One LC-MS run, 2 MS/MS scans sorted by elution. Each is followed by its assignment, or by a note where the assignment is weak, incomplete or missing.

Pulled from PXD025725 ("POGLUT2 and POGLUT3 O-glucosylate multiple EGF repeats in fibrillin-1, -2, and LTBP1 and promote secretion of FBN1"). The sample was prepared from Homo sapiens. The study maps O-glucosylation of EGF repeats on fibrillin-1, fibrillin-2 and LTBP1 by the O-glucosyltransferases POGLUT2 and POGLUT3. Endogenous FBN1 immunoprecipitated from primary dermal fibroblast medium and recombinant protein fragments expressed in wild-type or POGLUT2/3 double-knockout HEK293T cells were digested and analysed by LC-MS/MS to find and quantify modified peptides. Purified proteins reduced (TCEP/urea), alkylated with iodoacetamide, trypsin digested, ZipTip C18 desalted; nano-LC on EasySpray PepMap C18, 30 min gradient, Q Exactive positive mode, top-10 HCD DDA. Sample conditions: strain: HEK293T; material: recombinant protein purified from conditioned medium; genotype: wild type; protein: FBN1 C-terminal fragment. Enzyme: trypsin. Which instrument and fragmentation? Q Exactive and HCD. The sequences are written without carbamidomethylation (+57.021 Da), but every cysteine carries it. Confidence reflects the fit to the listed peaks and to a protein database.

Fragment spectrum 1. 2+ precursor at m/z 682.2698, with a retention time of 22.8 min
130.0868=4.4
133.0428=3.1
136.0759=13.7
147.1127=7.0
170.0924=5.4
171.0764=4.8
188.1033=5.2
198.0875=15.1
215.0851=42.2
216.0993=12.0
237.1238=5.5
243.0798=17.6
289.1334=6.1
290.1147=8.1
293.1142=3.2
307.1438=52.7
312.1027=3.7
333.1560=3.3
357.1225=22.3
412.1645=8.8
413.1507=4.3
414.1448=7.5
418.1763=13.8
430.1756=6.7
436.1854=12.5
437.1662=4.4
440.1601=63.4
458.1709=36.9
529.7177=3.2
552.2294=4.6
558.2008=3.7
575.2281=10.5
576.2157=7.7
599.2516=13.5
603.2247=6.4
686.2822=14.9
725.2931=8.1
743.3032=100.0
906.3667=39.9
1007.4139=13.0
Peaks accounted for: 147.11 is y1 | 307.14 is y2 | 436.19 is y3 | 599.25 is y4 | 686.28 is y5 | 743.30 is y6 | 906.37 is y7 | 1007.41 is y8 | 357.12 is b3 | 458.17 is b4 | 130.09 is y1-NH3 | 289.13 is y2-H2O | 290.11 is y2-NH3 | 418.18 is y3-H2O | 725.29 is y6-H2O | 440.16 is b4-H2O | 603.22 is b5-H2O | 133.04 is a1 | 430.18 is a4 | 293.11 is internal YE | 437.17 is internal GSYE | 136.08 is imm. Y
Top candidate: CVN(-nh3)TYGSYECK - about even, 55%

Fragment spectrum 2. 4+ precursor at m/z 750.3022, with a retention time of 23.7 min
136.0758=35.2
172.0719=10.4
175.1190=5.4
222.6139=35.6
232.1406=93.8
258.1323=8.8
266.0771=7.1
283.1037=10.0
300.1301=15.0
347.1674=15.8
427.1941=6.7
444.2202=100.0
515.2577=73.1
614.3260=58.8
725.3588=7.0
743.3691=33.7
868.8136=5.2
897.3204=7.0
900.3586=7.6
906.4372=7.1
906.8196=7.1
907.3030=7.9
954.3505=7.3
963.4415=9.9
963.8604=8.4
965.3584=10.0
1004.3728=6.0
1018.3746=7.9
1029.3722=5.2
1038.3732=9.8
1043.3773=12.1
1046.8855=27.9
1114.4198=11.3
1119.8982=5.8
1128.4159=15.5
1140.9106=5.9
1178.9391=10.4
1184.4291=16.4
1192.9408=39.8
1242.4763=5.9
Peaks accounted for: 175.12 is y1 | 232.14 is y2 | 347.17 is y3 | 444.22 is y4 | 222.61 is y4 2+ | 515.26 is y5 | 258.13 is y5 2+ | 614.33 is y6 | 743.37 is y7 | 906.44 is y8 | 172.07 is b2 | 300.13 is b3 | 427.19 is y4-NH3 | 725.36 is y7-H2O | 283.10 is b3-NH3 | 136.08 is imm. Y
Top candidate: NGQCINTVGSFQCQCNEGYEVAPDGR and a calcium ion in place of two protons (+37.947 Da), position not fixed by the fragments - about even, 40%